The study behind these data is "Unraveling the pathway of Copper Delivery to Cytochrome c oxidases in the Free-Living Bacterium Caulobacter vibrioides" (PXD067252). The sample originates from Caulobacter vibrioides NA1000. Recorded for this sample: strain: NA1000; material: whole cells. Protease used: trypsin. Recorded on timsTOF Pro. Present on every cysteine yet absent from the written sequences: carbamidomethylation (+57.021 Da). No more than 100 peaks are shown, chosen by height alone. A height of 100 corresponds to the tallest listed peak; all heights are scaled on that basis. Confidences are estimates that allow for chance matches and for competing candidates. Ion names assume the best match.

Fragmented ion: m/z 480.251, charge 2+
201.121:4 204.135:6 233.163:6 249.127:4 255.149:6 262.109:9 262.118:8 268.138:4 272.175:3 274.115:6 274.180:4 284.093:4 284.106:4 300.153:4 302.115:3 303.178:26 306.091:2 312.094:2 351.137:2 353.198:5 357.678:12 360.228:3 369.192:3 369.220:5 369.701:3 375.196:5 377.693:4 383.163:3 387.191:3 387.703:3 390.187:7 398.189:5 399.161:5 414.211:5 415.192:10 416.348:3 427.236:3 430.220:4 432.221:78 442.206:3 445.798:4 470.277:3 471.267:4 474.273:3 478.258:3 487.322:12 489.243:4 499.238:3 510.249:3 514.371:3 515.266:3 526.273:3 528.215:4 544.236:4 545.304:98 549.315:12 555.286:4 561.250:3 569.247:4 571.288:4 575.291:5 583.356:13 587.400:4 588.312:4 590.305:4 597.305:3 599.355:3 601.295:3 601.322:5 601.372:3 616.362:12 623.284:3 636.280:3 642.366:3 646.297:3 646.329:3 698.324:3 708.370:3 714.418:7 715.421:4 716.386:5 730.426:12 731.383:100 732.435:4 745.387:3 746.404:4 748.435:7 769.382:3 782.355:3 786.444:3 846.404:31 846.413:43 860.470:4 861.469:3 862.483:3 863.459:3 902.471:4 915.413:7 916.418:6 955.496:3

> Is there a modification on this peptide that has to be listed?
No reportable modification.

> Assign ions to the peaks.
y6 731.383; y5 545.304; y4 432.221; y7 846.413; y3 303.178; y6-NH3++ 357.678; b3 415.192; y4-H2O 414.211; a2 201.121; int(DW) 302.115

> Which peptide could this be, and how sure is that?
LDWIEGAR (confidence 99%)

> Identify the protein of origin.
D,D-heptose 1,7-bisphosphate phosphatase (CCNA_03731, A0A0H3CCB7), residues 34 to 41.

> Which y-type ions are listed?
y3, y4, y5, y6 and y7.

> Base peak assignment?
The peak at m/z 731.383 is y6: the last 6 residues (WIEGAR), charge 1+.